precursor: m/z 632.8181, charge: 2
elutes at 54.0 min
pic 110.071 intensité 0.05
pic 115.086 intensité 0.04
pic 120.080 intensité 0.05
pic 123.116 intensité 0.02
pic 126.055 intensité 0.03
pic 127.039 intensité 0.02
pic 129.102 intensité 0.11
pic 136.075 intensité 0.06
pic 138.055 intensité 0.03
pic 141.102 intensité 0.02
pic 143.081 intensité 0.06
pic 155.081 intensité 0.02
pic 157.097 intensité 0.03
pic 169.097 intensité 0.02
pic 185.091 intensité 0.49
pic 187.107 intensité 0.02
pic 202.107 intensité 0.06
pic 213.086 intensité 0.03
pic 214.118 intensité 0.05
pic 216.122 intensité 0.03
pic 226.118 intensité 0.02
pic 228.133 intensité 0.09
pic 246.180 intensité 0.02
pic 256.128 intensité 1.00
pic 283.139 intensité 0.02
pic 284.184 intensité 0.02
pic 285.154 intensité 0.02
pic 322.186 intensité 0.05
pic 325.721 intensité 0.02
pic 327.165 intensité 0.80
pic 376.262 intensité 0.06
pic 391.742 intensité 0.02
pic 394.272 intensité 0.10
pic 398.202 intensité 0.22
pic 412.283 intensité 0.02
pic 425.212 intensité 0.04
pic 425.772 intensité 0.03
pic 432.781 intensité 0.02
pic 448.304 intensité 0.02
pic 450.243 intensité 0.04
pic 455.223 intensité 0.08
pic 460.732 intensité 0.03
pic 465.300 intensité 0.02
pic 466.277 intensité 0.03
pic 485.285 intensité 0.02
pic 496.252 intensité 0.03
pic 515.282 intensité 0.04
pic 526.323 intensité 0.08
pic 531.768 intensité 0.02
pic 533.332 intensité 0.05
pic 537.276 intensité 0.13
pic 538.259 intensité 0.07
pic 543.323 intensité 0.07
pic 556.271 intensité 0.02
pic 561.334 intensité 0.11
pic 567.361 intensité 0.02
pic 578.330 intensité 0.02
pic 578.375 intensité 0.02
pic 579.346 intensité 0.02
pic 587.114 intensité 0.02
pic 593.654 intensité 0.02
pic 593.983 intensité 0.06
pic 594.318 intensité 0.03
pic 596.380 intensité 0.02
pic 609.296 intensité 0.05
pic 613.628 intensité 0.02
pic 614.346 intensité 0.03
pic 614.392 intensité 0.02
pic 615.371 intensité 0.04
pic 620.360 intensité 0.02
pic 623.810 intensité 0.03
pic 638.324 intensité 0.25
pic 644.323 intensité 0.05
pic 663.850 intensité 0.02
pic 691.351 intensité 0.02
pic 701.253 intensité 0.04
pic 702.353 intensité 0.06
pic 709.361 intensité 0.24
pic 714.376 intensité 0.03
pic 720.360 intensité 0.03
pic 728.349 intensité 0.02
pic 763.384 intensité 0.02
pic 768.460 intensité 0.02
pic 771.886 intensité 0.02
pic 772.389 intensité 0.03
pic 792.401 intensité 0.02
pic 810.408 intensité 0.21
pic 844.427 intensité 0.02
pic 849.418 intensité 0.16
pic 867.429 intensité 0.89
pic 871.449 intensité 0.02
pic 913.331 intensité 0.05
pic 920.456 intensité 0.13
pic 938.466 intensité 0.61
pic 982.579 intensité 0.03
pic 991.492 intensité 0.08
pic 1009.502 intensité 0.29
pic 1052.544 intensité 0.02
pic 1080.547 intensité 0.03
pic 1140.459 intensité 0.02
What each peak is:
| m/z | ion |
|---|---|
| 322.186 | y2 +RF |
| 450.243 | y3 +Q |
| 537.276 | y4 +S |
| 638.324 | y5 +T |
| 709.361 | y6 +A |
| 810.408 | y7 +T |
| 867.429 | y8 +G |
| 938.466 | y9 +A |
| 1009.502 | y10 +A |
| 1080.547 | y11 +A |
| 185.091 | b2 +(+42.01)-AA |
| 256.128 | b3 +A |
| 327.165 | b4 +A |
| 398.202 | b5 +A |
| 455.223 | b6 +G |
| 556.271 | b7 +T |
| 728.349 | b9 +AT |
| 691.351 | y6-H2O |
| 792.401 | y7-H2O |
| 849.418 | y8-H2O |
| 425.212 | y8-H2O(2+) |
| 920.456 | y9-H2O |
| 460.732 | y9-H2O(2+) |
| 991.492 | y10-H2O |
| 496.252 | y10-H2O(2+) |
| 531.768 | y11-H2O(2+) |
| 538.259 | b7-H2O |
| 609.296 | b8-H2O |
| 157.097 | a2 |
| 228.133 | a3 |
| 623.810 | p-H2O(2+) |
| 115.086 | int(AA-CO) |
| 143.081 | int(AA) |
| 214.118 | int(AAA) |
| 285.154 | int(AAAA) |
| 120.080 | imm. F |
Proposed sequence: (+42.01)-AAAAAGTATSQRF
Confidence: 99%
Also possible: n/a
Mods: acetylation on the N-terminus | Formula: C53H85N17O19 | Theoretical neutral mass: 1263.6208 Da | Precursor mass error: +0.7 ppm | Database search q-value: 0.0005 | Protein's organism: Homo sapiens

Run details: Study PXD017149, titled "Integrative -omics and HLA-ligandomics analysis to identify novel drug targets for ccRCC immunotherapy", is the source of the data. The origin of the sample is Homo sapiens. Keep in mind that nobody digested this sample with a protease before measuring it. Instrument and fragmentation method: LTQ Orbitrap, HCD.